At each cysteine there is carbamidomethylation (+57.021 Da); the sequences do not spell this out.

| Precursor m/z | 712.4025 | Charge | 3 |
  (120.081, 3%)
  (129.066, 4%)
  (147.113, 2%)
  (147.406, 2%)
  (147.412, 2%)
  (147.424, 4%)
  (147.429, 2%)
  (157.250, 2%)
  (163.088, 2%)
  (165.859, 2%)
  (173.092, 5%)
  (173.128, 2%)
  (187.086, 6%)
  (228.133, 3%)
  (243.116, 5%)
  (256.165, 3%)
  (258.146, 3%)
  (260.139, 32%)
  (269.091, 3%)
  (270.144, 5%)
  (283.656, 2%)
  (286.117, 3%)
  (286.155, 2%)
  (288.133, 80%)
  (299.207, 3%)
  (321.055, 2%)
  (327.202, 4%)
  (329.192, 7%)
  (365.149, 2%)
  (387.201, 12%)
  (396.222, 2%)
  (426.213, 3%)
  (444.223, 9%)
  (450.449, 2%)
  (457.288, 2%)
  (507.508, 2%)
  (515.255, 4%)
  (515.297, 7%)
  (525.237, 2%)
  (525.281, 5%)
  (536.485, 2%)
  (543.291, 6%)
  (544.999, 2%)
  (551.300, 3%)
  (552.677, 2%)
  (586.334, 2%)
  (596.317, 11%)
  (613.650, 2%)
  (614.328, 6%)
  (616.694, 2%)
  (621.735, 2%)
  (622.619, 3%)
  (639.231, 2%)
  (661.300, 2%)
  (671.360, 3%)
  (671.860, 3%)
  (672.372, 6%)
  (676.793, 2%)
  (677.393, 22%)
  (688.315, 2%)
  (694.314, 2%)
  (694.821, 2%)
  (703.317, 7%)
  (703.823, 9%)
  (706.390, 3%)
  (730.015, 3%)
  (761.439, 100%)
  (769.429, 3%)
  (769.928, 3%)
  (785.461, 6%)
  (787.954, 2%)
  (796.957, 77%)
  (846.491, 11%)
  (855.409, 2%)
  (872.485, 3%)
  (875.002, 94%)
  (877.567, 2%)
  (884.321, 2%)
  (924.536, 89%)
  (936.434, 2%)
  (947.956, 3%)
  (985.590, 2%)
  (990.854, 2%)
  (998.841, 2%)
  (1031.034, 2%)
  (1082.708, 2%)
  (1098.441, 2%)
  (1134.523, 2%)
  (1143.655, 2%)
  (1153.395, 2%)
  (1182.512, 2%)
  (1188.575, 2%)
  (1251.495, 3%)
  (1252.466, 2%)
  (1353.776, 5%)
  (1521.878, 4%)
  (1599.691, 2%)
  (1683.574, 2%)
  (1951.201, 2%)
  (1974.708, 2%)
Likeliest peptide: TWVGVAPAPLSASILSQKPGR (confidence 99%)
Mods: none
Chemical formula: C97H159N27O27
Theoretical neutral mass: 2134.1899 Da
Precursor error: -2.0 ppm
Explained intensity: 76%
Measured neutral mass: 2134.186 Da
Stretches of unproven order: T1-W2, P7-A8, P9-L10, S11-I14, S16-Q17, P19-R21
Labelled peaks: internal-GVA (228.13), internal-VGV (256.17), a2 (260.14), internal-WV (286.16), b2 (288.13), internal-VGVA (327.20), y3 (329.19), b3 (387.20), b4-H2O (426.21), b4 (444.22), y4 (457.29), a5 (515.30), b5-H2O (525.28), b5 (543.29), a6 (586.33), b6-H2O (596.32), b6 (614.33), y19+++ (616.69), y6 (672.37), y13++ (677.39), y15++ (761.44), y7 (785.46), y16-H2O++ (787.95), y16++ (796.96), y17++ (846.49), y18++ (875.00), y19++ (924.54), y11 (1143.66), y13 (1353.78), y15 (1521.88)

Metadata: Recorded for this sample: run type: standard. Dissociation method: HCD. Origin: chemical peptide synthesis.